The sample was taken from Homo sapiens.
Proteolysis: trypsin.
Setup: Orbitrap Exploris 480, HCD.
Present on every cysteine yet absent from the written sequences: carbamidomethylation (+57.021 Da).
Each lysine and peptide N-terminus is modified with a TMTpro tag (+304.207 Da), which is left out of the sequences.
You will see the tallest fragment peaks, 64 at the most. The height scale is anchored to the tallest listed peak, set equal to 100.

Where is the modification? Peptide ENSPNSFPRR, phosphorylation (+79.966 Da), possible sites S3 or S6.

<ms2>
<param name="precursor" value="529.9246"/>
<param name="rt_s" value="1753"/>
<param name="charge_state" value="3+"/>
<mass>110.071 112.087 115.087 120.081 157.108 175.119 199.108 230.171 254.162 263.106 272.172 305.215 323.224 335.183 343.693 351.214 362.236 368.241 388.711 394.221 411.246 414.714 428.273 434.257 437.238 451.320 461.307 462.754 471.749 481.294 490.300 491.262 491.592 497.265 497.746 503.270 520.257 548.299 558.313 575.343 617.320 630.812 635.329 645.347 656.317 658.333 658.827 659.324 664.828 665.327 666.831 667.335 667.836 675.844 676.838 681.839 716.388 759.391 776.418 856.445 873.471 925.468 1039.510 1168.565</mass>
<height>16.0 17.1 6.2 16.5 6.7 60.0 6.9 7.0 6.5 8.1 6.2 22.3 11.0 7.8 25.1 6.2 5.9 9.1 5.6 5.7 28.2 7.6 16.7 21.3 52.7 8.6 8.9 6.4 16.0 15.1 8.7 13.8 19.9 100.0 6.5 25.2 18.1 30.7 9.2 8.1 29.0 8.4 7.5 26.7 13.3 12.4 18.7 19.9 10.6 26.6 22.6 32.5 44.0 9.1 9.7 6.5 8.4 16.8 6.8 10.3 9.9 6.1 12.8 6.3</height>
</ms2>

It is S3, and not S6, that fits y7^2 at 437.238, y6 at 776.418 and y7 at 873.471. The site is S3, that is, ENS(+79.97)PNSFPRR.

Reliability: high, 99%
Labelled peaks: immonium R-NH3 = 112.087, immonium F = 120.081, y1-H2O = 157.108, y1 = 175.119, internal PR = 254.162, whole tag = 305.215, y6^2 = 388.711, y3-NH3 = 411.246, y3 = 428.273, b1 = 434.257, y7^2 = 437.238, y8-H3PO4^2 = 471.749, parent-H3PO4^3 = 497.265, b2 = 548.299, y4-NH3 = 558.313, y4 = 575.343, b3-H3PO4 = 617.320, y5-NH3 = 645.347, b9-H3PO4^2 = 658.333, y6-NH3 = 759.391, y6 = 776.418, y7-NH3 = 856.445, y7 = 873.471